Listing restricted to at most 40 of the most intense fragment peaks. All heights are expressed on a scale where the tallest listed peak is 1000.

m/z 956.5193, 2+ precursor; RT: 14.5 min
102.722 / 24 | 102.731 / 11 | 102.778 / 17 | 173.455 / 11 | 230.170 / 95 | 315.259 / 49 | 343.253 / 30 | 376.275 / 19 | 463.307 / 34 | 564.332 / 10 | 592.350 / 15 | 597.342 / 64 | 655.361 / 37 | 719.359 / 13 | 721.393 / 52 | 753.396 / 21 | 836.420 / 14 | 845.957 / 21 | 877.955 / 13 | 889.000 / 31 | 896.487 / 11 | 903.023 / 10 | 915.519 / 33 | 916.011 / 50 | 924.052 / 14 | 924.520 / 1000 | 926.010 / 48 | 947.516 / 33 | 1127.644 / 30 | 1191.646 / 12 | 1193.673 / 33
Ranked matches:
1) [TMT6plex]-IM[Oxidation]NDK[TMT6plex]DEESK[TMT6plex] - firm, 99%
Error: +0.7 ppm
Intensity explained: 82%
Bonds covered: 7 of 9
Measured neutral mass: 1911.024 Da
Identified fragments: 376.275 y1; 463.307 y2; 592.350 y3; 721.393 y4; 836.420 y5; 1193.673 y6; 597.342 y6^2; 343.253 b1; 719.359 b4; 1191.646 b6; 655.361 b4-64; 1127.644 b6-64; 315.259 a1; 924.520 prec-64^2; 947.516 prec-18^2; 230.170 tag ion

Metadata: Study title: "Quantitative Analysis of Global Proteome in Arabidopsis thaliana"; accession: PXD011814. The sample derives from Arabidopsis thaliana. Sample details: material: seedling. Digestion enzyme: trypsin. Recorded with HCD fragmentation (instrument: Q Exactive).